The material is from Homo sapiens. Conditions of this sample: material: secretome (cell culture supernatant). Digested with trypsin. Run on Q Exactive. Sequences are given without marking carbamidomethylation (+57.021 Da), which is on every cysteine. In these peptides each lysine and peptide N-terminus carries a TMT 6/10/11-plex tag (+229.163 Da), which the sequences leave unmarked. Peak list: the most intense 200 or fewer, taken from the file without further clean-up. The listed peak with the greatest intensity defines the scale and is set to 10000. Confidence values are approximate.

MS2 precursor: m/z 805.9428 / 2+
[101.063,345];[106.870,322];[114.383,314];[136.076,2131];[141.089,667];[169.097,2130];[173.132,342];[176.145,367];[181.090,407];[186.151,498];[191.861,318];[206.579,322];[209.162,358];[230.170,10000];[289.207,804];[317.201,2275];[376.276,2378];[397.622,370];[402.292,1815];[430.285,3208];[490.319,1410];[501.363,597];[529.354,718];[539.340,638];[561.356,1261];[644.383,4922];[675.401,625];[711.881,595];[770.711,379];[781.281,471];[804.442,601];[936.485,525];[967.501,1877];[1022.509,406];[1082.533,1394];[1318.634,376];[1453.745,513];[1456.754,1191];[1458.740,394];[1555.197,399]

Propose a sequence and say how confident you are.
1) SLVDYENANK, probability 0.99

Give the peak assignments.
136.076: imm. Y, 230.170: intact tag, 289.207: a1, 317.201: b1, 376.276: y1, 402.292: a2, 430.285: b2, 490.319: y2, 501.363: a3, 529.354: b3, 561.356: y3, 644.383: b4, 675.401: y4, 936.485: b6, 967.501: y6, 1082.533: y7